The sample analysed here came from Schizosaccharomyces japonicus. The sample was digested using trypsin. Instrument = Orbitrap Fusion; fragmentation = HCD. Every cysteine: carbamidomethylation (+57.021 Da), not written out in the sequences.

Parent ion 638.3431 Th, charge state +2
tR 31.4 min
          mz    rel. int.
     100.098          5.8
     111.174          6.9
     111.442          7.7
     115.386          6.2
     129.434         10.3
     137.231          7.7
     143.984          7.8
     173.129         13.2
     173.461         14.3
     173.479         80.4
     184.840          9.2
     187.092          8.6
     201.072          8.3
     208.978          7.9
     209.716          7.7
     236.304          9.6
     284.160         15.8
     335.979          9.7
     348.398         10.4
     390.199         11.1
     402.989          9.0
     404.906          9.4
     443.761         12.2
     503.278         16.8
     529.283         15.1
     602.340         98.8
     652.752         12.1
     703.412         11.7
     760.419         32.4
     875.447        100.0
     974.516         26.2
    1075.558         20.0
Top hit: LSTVDGTVLADGK (0.99)
Mods: none | Formula: C54H94N14O21 | Calculated monoisotopic mass: 1274.6718 Da | Precursor mass error: -0.1 ppm | Explained intensity: 58% | Backbone bonds with an ion: 8 of 12
Fragment matches: 173.13 a2; 284.16 b3-18; 390.20 y4; 503.28 y5; 529.28 y11-18^2; 602.34 y6; 703.41 y7; 760.42 y8; 875.45 y9; 974.52 y10; 1075.56 y11